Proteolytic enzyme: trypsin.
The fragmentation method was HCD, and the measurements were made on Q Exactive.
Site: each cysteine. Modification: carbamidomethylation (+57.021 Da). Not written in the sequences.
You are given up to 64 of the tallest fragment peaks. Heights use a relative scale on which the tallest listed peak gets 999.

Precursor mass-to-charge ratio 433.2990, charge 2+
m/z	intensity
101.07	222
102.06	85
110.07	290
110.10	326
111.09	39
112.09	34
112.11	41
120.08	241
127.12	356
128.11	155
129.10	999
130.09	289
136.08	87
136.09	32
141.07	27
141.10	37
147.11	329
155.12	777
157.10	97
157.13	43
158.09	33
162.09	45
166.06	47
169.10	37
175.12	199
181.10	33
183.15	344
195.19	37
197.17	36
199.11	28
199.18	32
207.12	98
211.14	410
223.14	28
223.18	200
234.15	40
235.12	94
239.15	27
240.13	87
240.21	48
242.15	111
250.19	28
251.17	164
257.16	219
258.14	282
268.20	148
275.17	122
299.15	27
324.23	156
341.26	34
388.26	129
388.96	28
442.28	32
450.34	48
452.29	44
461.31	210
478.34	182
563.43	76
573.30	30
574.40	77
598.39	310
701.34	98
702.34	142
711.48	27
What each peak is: 147.11 is y1 +K, 275.17 is y2 +Q, 388.26 is y3 +I, 251.17 is y4++ +I, 598.39 is y5 +P, 711.48 is y6 +L, 155.12 is b1 +[+26.0157]-K, 268.20 is b2 +L, 478.34 is b4 +PI, 129.10 is y1-H2O, 130.09 is y1-NH3, 257.16 is y2-H2O, 258.14 is y2-NH3, 250.19 is b2-H2O, 461.31 is b4-NH3, 574.40 is b5-NH3, 127.12 is a1, 240.21 is a2, 450.34 is a4, 324.23 is internal LPI, 452.29 is internal PIIQ, 101.07 is imm(Q)
Best candidate: [+26.0157]-KLPIIQK [high]
Precursor mass error: +4.4 ppm; Share of listed intensity explained: 57%; Observed mass: 864.583 Da; Residues whose order the peaks leave open: none